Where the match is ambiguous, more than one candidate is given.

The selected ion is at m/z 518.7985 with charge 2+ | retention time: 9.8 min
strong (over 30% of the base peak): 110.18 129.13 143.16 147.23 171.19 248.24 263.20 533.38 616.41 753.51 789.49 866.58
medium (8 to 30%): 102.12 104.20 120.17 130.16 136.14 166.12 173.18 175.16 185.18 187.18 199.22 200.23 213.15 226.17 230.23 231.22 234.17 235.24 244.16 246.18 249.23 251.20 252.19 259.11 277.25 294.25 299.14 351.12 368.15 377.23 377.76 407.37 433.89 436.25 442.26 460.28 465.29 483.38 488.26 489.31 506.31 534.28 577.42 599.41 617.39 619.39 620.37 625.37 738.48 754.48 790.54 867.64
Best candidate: AVIHRPDTK
Confidence: very strong, 99%
Could also be: nothing close
Modified residues: none; Formula: C45H77N15O13; Calculated monoisotopic mass: 1035.5825 Da; Explained intensity: 57%; Cleavages seen: 7 of 8; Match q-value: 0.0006; From protein: Hexamerin 70b (Hex70b, Q6J4Q1); Residues: 145-153; Stretches of unproven order: P6-D7
Fragment ions:
110.18,imm(H)
129.13,y1-H2O
143.16,a2
147.23,y1
171.19,b2
230.23,y2-H2O
248.24,y2
377.23,y6++
433.89,y7++
442.26,y4-H2O
460.28,y4
483.38,y8++
577.42,b5
599.41,y5-NH3
616.41,y5
617.39,y5 13C
753.51,y6
754.48,y6 13C
789.49,b7
790.54,b7 13C
866.58,y7
867.64,y7 13C

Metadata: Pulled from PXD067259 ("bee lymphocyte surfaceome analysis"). The biological material was derived from Apis mellifera. Experimental condition: material: hemocytes; extract: cell-surface tryptic shaving peptides. Digested with trypsin. MS/MS on Orbitrap Exploris 240, fragmentation by HCD. Fragment tolerance: 0.5 m/z.